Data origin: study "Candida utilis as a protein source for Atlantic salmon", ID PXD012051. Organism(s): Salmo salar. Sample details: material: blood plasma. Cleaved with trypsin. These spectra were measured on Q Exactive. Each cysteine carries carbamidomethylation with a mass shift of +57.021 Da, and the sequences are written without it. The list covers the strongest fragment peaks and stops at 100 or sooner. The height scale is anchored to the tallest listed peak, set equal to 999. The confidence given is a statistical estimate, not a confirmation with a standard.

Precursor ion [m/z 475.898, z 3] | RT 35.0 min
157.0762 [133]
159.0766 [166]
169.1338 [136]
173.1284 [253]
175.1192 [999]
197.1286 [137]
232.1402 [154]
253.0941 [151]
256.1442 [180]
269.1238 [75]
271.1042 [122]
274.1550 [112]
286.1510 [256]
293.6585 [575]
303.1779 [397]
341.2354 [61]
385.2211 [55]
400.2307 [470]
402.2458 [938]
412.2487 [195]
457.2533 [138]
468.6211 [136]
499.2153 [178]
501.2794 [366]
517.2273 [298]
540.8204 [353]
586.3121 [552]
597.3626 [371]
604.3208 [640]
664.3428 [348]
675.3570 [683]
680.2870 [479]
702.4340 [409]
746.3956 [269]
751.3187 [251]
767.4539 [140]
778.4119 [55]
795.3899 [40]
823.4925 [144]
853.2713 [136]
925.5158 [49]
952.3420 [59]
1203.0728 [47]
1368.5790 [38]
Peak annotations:
- 175.12: y1
- 303.18: y2
- 402.25: y3
- 604.32: y4
- 675.36: y5
- 746.40: y6
- 517.23: b5
- 680.29: b6
- 286.15: y2-NH3
- 385.22: y3-NH3
- 586.31: y4-H2O
- 499.22: b5-H2O
ID: KEDGSYAAW(ox)VQR [90%]
Chemical formula: C62H92N18O21; Theoretical neutral mass: 1424.6684 Da; Backbone bonds with an ion: 7 of 11; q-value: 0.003; Neutral mass: 1424.672 Da; Order taken from the database: K1-S5